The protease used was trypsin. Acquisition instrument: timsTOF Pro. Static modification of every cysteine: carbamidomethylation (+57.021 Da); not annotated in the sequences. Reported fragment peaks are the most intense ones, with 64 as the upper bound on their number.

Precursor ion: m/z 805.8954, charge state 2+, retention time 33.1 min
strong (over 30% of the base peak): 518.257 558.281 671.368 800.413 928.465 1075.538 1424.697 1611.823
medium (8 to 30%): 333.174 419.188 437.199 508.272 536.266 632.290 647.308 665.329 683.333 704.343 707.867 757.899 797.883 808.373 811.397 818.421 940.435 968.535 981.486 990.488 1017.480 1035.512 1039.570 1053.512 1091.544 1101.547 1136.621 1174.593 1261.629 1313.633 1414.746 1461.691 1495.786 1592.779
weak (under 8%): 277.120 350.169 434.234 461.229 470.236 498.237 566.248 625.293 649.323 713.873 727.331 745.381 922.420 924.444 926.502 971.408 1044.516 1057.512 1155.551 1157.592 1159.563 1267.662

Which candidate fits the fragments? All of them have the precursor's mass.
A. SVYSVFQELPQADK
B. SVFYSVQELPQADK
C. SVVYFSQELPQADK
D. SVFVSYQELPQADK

A: SVYSVFQELPQADK.

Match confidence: very strong, 99%
Assignments:
* 333.174 = y3
* 350.169 = b3
* 419.188 = b4-H2O
* 437.199 = b4
* 461.229 = y4
* 508.272 = a5
* 518.257 = b5-H2O
* 536.266 = b5
* 558.281 = y5
* 665.329 = b6-H2O
* 671.368 = y6
* 683.333 = b6
* 704.343 = y12-NH3++
* 800.413 = y7
* 811.397 = b7
* 922.420 = b8-H2O
* 928.465 = y8
* 940.435 = b8
* 1035.512 = b9-H2O
* 1053.512 = b9
* 1057.512 = y9-H2O
* 1075.538 = y9
* 1157.592 = y10-NH3
* 1174.593 = y10
* 1261.629 = y11
* 1424.697 = y12